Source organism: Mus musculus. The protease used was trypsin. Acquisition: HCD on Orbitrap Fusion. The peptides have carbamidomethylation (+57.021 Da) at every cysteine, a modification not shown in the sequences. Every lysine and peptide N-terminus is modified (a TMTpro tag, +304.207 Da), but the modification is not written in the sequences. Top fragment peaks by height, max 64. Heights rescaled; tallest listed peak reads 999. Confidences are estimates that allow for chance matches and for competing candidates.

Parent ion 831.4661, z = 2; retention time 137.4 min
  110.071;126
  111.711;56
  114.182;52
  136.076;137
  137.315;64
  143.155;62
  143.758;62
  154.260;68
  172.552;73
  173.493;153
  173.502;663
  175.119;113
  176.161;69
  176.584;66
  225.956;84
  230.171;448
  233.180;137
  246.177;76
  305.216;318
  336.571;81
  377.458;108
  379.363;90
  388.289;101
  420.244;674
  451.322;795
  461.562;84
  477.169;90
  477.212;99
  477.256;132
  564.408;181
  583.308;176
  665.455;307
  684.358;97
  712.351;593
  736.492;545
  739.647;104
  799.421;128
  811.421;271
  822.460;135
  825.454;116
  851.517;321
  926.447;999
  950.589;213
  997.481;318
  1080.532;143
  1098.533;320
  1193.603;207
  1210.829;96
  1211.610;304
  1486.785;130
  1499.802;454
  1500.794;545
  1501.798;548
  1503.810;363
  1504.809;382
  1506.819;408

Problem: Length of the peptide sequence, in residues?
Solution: Residues: 9.

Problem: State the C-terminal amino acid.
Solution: Lysine (K)

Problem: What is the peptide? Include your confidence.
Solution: DYEVDATLK (0.99)

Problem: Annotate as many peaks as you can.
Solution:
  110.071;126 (?)
  111.711;56 (?)
  114.182;52 (?)
  136.076;137 (Y immonium)
  137.315;64 (?)
  143.155;62 (?)
  143.758;62 (?)
  154.260;68 (?)
  172.552;73 (?)
  173.493;153 (?)
  173.502;663 (?)
  175.119;113 (?)
  176.161;69 (?)
  176.584;66 (?)
  225.956;84 (?)
  230.171;448 (?)
  233.180;137 (?)
  246.177;76 (?)
  305.216;318 (tag ion)
  336.571;81 (?)
  377.458;108 (?)
  379.363;90 (?)
  388.289;101 (?)
  420.244;674 (b1)
  451.322;795 (y1)
  461.562;84 (?)
  477.169;90 (?)
  477.212;99 (?)
  477.256;132 (?)
  564.408;181 (y2)
  583.308;176 (b2)
  665.455;307 (y3)
  684.358;97 (a3)
  712.351;593 (b3)
  736.492;545 (y4)
  739.647;104 (?)
  799.421;128 (?)
  811.421;271 (b4)
  822.460;135 (parent-18^2+)
  825.454;116 (?)
  851.517;321 (y5)
  926.447;999 (b5)
  950.589;213 (y6)
  997.481;318 (b6)
  1080.532;143 (b7-18)
  1098.533;320 (b7)
  1193.603;207 (b8-18)
  1210.829;96 (?)
  1211.610;304 (b8)
  1486.785;130 (?)
  1499.802;454 (?)
  1500.794;545 (?)
  1501.798;548 (?)
  1503.810;363 (?)
  1504.809;382 (?)
  1506.819;408 (?)

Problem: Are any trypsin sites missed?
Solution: Missed cleavages: none.